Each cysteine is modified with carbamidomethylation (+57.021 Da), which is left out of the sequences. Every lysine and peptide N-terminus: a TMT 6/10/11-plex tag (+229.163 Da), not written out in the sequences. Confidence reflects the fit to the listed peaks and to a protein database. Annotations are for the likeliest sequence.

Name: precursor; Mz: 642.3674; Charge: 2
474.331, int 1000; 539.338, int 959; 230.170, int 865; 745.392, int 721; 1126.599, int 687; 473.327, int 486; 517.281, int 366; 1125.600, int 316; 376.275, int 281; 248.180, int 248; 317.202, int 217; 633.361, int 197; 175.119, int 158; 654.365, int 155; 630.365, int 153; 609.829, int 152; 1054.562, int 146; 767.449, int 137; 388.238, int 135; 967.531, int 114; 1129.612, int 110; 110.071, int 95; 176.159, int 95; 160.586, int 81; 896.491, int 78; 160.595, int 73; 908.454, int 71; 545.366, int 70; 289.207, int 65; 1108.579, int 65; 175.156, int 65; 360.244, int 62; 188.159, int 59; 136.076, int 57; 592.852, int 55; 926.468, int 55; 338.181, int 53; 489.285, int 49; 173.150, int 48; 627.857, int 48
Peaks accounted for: 376.275 (y1), 539.338 (y2), 654.365 (y3), 767.449 (y4), 896.491 (y5), 967.531 (y6), 317.202 (b1), 388.238 (b2), 517.281 (b3), 630.365 (b4), 745.392 (b5), 908.454 (b6), 289.207 (a1), 360.244 (a2), 489.285 (a3), 633.361 (parent-H2O 2+), 136.076 (Y immonium), 230.170 (cleaved tag)
Best candidate: SAEIDYK
P(correct): 99%
Competing matches: none close
Calculated monoisotopic mass: 1282.7175 Da | Cleavages seen: 6 of 6 | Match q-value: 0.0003 | Protein's organism: Oceanidesulfovibrio marinus | Observed mass: 1282.720 Da | Termini: one end was not made by the enzyme | Stretches of unproven order: none

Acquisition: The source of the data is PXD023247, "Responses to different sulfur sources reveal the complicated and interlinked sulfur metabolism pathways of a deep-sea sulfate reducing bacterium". The material is from Oceanidesulfovibrio marinus. Experimental condition: run type: fraction series; strain: CS1; material: cells. Enzymatic digestion was performed using trypsin. The fragmentation method was HCD, and the measurements were made on Q Exactive Plus.